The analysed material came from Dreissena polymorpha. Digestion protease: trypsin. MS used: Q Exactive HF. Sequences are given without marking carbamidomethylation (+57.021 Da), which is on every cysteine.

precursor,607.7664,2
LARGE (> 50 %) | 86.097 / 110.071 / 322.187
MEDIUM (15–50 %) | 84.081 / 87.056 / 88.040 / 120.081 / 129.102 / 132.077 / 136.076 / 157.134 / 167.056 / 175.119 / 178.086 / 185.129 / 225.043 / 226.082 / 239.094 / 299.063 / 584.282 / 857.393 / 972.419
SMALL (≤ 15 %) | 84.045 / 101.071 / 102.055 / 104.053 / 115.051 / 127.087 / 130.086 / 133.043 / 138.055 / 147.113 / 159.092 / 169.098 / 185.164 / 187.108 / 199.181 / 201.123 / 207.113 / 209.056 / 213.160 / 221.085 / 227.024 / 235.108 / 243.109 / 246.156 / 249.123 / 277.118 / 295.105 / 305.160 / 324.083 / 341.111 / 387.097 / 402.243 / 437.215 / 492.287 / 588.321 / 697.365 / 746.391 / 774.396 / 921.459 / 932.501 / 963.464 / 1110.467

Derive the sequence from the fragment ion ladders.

The neutral mass calculated from the precursor m/z 607.7664 and charge 2+ is 1213.518 Da.

Stepping through the y ions from the C-terminus, beginning from water plus a proton (19.018):
y1 175.119: +156.101 = R
y2 322.187: +147.068 = F
y3 437.215: +115.028 = D
y4 584.282: +147.067 = F
y5 697.365: +113.083 = L/I
y6 857.393: +160.028 = C(+57.02)
y7 972.419: +115.026 = D
The last y ion falls 242.11 short of MH+, which corresponds to tentatively N + Q, order unknown

These singly charged ions give only part of the sequence: [242.11]DCLFDFR. Mass does not tell L from I, so L stands for either.

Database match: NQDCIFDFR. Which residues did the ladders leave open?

NQ accounts for the 242.11 gap (calc. 242.102).
Total: 1213.519 Da calculated, 1213.518 Da from the precursor.

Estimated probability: 99%
Ions assigned:
imm. Q-NH3: 84.045
imm. L/I: 86.097
a1: 87.056
imm. D: 88.040
imm. Q: 101.071
imm. F: 120.081
imm. C(cam): 133.043
y1: 175.119
b2-NH3: 226.082
b2: 243.109
y2-NH3: 305.160
y2: 322.187
b3-NH3: 341.111
y3: 437.215
y4: 584.282
y5: 697.365
y6: 857.393
y7: 972.419